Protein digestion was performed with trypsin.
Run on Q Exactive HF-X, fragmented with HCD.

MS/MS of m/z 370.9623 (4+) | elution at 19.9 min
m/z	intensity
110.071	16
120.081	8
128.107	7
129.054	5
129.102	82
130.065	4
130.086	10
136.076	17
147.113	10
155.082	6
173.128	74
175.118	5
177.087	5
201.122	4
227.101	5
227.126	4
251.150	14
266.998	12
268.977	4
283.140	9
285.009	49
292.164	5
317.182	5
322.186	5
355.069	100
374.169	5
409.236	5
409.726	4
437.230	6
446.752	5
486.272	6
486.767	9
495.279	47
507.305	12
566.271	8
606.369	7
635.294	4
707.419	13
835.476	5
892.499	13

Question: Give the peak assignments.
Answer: y1 +R = 175.12, y2 +F = 322.19, y3 +K(cam) = 507.31, y4 +V = 606.37, y5 +T = 707.42, y6 +Q = 835.48, y7 +G = 892.50, y7 2+ = 446.75, y8 2+ +P = 495.28, b2 +SI = 201.12, y6-H2O 2+ = 409.24, y6-NH3 2+ = 409.73, y8-H2O 2+ = 486.27, y8-NH3 2+ = 486.77, a2 = 173.13, int PGQ = 283.14, F immonium = 120.08, Y immonium = 136.08

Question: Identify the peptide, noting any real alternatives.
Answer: SIYKPGQTVK(cam)FR, high

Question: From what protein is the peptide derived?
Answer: Alpha-2-macroglobulin (A2M, P01023), residues 136 to 147.

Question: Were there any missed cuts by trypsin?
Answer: Missed sites: 0.

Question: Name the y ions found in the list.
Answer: y1, y2, y3, y4, y5, y6, y7 and y8.